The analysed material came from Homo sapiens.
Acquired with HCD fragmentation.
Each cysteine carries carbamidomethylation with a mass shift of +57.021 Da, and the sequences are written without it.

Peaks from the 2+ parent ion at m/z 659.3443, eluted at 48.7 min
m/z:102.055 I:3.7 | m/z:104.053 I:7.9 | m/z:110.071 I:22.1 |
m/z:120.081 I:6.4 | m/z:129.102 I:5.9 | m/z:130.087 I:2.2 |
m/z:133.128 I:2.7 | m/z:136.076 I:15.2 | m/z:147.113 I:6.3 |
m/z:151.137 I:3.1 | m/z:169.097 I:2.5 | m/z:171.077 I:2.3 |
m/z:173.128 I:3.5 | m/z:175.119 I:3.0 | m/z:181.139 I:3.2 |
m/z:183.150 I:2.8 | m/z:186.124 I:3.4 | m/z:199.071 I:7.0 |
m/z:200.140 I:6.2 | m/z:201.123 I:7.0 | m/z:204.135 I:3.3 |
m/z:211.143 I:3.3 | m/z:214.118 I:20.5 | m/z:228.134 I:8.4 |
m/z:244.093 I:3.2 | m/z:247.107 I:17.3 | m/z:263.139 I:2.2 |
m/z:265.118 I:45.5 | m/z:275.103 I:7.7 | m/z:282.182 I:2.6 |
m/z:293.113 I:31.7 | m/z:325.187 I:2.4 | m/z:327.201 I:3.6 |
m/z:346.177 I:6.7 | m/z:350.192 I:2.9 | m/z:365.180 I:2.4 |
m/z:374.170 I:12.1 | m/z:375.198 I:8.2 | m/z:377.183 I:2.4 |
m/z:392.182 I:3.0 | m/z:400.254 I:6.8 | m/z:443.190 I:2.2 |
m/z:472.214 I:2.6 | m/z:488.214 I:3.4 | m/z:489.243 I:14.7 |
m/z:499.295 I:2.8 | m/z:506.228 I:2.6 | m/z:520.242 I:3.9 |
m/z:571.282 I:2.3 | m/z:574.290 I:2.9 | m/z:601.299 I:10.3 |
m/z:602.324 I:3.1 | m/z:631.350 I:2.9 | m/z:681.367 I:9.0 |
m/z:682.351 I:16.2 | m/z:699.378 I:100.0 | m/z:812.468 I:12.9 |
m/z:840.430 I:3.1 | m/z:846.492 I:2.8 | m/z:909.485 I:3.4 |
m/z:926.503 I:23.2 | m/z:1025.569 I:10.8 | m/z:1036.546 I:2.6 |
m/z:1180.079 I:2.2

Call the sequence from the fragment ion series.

Charge 2+ and m/z 659.3443 put the neutral mass of the precursor at 1316.674 Da.

y series, C-terminal end first, starting from the mass of water plus a proton (19.018):
y1 147.113: +128.095 = K
y2 204.135: +57.022 = G
y4 375.198: +171.063 = a gap, perhaps G + N
y5 489.243: +114.045 = N
y6 602.324: +113.081 = L/I
y7 699.378: +97.054 = P
y8 812.468: +113.090 = L/I
y9 926.503: +114.035 = N
y10 1025.569: +99.066 = V
Final y -> MH+: 292.11 = a gap, perhaps E + Y

b ions in order from the N-terminus, measured from a proton (1.007):
b2 293.113: +292.106 = a gap, perhaps E + Y
b3 392.182: +99.069 = V
b4 506.228: +114.046 = N

The steps fix (292.106 Da)VNLPLN(171.063 Da)GK, where a mass stands for residues that they leave open. Each L may be isoleucine.

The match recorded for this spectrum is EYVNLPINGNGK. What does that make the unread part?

EY weighs 292.106, for the gap of 292.106.
GN weighs 171.064, for the gap of 171.063.
The whole peptide comes to 1316.672 Da, against 1316.674 measured.

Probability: 99%
Assigned peaks: 102.055 a1 | 129.102 y1-H2O | 130.087 y1-NH3 | 136.076 Imm-Y | 147.113 y1 | 183.150 internal LP-CO | 186.124 y2-H2O | 200.140 internal NL-CO | 204.135 y2 | 211.143 internal LP | 214.118 internal VN | 228.134 internal NL | 263.139 internal YV | 265.118 a2 | 275.103 b2-H2O | 293.113 b2 | 325.187 internal NLP | 327.201 internal VNL | 350.192 y7++ | 374.170 b3-H2O | 375.198 y4 | 377.183 internal YVN | 392.182 b3 | 472.214 y5-NH3 | 488.214 b4-H2O | 489.243 y5 | 506.228 b4 | 601.299 b5-H2O | 602.324 y6 | 682.351 y7-NH3 | 699.378 y7 | 812.468 y8 | 909.485 y9-NH3 | 926.503 y9 | 1025.569 y10